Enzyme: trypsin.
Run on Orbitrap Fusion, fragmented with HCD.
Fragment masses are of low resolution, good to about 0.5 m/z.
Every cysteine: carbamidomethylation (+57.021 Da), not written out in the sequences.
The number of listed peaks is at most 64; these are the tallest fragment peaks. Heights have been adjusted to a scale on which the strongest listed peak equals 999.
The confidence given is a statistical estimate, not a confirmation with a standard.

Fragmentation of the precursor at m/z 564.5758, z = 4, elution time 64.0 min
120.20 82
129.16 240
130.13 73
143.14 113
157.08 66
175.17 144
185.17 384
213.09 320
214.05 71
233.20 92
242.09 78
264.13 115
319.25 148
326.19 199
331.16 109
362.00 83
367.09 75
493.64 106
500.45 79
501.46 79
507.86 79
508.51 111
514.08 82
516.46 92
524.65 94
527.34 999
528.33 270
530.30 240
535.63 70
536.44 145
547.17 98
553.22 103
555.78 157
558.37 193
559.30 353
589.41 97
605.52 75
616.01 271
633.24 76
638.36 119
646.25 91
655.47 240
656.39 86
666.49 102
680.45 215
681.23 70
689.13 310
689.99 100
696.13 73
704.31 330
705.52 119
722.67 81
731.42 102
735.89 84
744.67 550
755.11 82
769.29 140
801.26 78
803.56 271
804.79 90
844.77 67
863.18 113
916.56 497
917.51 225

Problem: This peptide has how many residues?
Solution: Residues: 20.

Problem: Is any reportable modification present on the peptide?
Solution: No reportable modification.

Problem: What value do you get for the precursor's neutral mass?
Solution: The m/z less the proton mass (1.00728), all multiplied by 4, is 2254.274 Da.

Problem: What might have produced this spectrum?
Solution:
1. KITFKIPSVTDEQIQPVGVR | 99%

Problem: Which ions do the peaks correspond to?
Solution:
120.20 → immonium F
157.08 → y1-H2O
175.17 → y1
242.09 → b2
326.19 → b3-NH3
331.16 → y3
507.86 → b9++
527.34 → y5
528.33 → y5 isotope
558.37 → b10++
616.01 → b11++
638.36 → y6-NH3 or y17+++
655.47 → y6
656.39 → y6 isotope
680.45 → b12++
731.42 → b6
744.67 → b13++
801.26 → b14++

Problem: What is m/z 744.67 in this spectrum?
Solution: m/z: 744.67 | Ion: b13++ | Description: the first 13 residues (KITFKIPSVTDEQ), charge 2+

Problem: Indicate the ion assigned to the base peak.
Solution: m/z 527.34 is labelled y5, which refers to the last 5 residues (PVGVR), charge 1+.

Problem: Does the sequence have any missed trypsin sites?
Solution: Missed cleavages: 2; C-terminal to K1 and K5.

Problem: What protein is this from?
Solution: 40-residue YVTN family beta-propeller repeat protein (Q8GEK5), residues 221 to 240 (other genes whose proteins hold it: 1).